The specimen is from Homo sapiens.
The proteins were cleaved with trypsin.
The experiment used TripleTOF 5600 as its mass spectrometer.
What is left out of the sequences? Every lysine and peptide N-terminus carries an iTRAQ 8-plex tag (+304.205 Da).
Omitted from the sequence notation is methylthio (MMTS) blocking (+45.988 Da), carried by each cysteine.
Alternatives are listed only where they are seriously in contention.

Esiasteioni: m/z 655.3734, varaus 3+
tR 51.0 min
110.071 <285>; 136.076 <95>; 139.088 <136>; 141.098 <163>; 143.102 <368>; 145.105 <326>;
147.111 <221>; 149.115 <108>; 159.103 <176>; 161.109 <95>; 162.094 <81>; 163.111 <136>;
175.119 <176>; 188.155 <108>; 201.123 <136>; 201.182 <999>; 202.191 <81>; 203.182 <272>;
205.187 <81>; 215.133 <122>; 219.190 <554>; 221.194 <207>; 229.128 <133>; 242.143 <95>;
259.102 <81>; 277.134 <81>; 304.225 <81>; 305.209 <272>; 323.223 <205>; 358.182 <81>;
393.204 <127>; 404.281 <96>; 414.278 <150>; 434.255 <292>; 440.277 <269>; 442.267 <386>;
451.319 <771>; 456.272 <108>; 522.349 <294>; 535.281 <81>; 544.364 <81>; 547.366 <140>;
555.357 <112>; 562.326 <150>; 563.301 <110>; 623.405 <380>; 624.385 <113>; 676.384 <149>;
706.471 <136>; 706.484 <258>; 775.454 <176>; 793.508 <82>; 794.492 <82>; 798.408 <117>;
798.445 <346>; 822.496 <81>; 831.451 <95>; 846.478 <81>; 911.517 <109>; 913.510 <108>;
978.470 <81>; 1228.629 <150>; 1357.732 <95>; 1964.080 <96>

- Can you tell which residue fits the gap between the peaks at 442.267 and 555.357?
  The residue matching the gap of 113.090 is leucine or isoleucine (L/I), residue mass 113.084.

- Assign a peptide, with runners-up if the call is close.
  - HLQDLMEGLTAK [0.99]

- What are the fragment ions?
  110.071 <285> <imm(H)>; 136.076 <95> <unknown>; 139.088 <136> <unknown>; 141.098 <163> <unknown>; 143.102 <368> <unknown>; 145.105 <326> <unknown>;
147.111 <221> <unknown>; 149.115 <108> <unknown>; 159.103 <176> <unknown>; 161.109 <95> <unknown>; 162.094 <81> <unknown>; 163.111 <136> <unknown>;
175.119 <176> <unknown>; 188.155 <108> <unknown>; 201.123 <136> <unknown>; 201.182 <999> <unknown>; 202.191 <81> <unknown>; 203.182 <272> <unknown>;
205.187 <81> <unknown>; 215.133 <122> <unknown>; 219.190 <554> <unknown>; 221.194 <207> <unknown>; 229.128 <133> <unknown>; 242.143 <95> <unknown>;
259.102 <81> <unknown>; 277.134 <81> <unknown>; 304.225 <81> <unknown>; 305.209 <272> <unknown>; 323.223 <205> <unknown>; 358.182 <81> <unknown>;
393.204 <127> <unknown>; 404.281 <96> <unknown>; 414.278 <150> <a1>; 434.255 <292> <unknown>; 440.277 <269> <unknown>; 442.267 <386> <b1>;
451.319 <771> <y1>; 456.272 <108> <b5(2+)>; 522.349 <294> <y2>; 535.281 <81> <unknown>; 544.364 <81> <unknown>; 547.366 <140> <unknown>;
555.357 <112> <b2>; 562.326 <150> <unknown>; 563.301 <110> <unknown>; 623.405 <380> <y3>; 624.385 <113> <unknown>; 676.384 <149> <unknown>;
706.471 <136> <unknown>; 706.484 <258> <unknown>; 775.454 <176> <unknown>; 793.508 <82> <y5>; 794.492 <82> <unknown>; 798.408 <117> <unknown>;
798.445 <346> <b4>; 822.496 <81> <unknown>; 831.451 <95> <unknown>; 846.478 <81> <unknown>; 911.517 <109> <b5>; 913.510 <108> <unknown>;
978.470 <81> <unknown>; 1228.629 <150> <b8>; 1357.732 <95> <unknown>; 1964.080 <96> <unknown>

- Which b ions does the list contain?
  b1, b2, b4, b5 and b8.

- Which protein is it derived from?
  DNA topoisomerase 1 (TOP1, P11387), residues 576 to 587.

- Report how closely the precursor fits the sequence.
  Expected m/z 655.3747; deviation -2.0 ppm.